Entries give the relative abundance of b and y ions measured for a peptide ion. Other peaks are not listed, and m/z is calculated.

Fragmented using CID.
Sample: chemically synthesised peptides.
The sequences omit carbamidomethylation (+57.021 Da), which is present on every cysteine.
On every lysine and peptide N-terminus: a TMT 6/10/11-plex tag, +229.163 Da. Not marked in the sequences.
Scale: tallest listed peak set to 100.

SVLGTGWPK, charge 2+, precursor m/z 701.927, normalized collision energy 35
317.202[14%] = b1
376.276[8%] = y1
416.271[24%] = b2
473.328[100%] = y2
529.355[29%] = b3
586.376[12%] = b4
659.408[11%] = y3
687.424[15%] = b5
716.429[16%] = y4
744.445[21%] = b6
817.477[10%] = y5
874.498[30%] = y6
930.525[46%] = b7
987.582[20%] = y7
1027.577[1%] = b8
1086.651[7%] = y8

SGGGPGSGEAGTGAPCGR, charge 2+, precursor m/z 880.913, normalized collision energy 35
317.202[9%] = b1
374.224[9%] = b2
392.171[4%] = y3
431.245[18%] = b3
488.267[36%] = b4
489.224[63%] = y4
560.261[10%] = y5
585.319[4%] = b5
617.282[24%] = y6
637.283[1%] = y14^2
642.341[16%] = b6
718.330[14%] = y7
729.373[28%] = b7
775.352[30%] = y8
786.394[14%] = b8
846.389[86%] = y9
915.437[62%] = b9
975.431[10%] = y10
986.474[29%] = b10
1032.453[31%] = y11
1043.495[12%] = b11
1119.485[16%] = y12
1144.543[14%] = b12
1176.506[10%] = y13
1201.565[23%] = b13
1272.602[100%] = b14
1273.559[70%] = y14
1330.580[20%] = y15
1369.655[2%] = b15
1387.602[18%] = y16
1444.623[30%] = y17
1529.685[3%] = b16
1586.707[11%] = b17

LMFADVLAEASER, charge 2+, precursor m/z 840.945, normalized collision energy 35
343.254[24%] = b1
391.194[2%] = y3
462.231[25%] = y4
474.295[25%] = b2
591.273[5%] = y5
621.363[21%] = b3
662.310[10%] = y6
692.400[15%] = b4
775.394[14%] = y7
807.427[100%] = b5
874.463[88%] = y8
906.496[36%] = b6
989.490[19%] = y9
1019.580[26%] = b7
1060.527[31%] = y10
1090.617[17%] = b8
1207.595[37%] = y11
1219.659[26%] = b9
1290.697[8%] = b10
1338.636[46%] = y12
1377.729[2%] = b11
1506.771[6%] = b12